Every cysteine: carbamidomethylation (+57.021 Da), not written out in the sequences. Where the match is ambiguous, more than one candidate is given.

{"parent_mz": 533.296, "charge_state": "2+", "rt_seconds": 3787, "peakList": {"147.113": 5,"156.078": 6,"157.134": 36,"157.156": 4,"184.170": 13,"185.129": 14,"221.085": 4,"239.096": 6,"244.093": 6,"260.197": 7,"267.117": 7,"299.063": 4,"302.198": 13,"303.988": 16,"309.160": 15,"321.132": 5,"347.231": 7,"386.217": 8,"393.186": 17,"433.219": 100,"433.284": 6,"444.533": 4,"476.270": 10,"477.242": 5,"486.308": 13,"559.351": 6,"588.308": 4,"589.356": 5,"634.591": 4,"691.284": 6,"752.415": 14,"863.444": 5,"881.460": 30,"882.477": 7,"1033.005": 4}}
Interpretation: ALEYIESLK
Chance of being right: 99%
Other candidates: nothing close
Formula: C49H80N10O16 | Protein: Secretogranin-2b (scg2b, A0JMK6) | Organism: Danio rerio | Residues whose order the peaks leave open: A1-L2
Interpreted peaks: y1+ at 147.11, a2+ at 157.13, b2+ at 185.13, y2+ at 260.20, y3+ at 347.23, y4+ at 476.27, b4+ at 477.24, y5+ at 589.36, y6+ at 752.42, y7-H2O+ at 863.44, y7+ at 881.46

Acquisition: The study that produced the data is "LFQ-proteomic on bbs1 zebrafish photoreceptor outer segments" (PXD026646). Organism of origin: Danio rerio. Experimental condition: material: photoreceptor outer segments (retina); genotype: bbs1 knockout; time: adult, 5 months; extract: sucrose gradient enriched outer segments. Digest: trypsin. MS2 spectra: HCD, acquired on Q Exactive HF.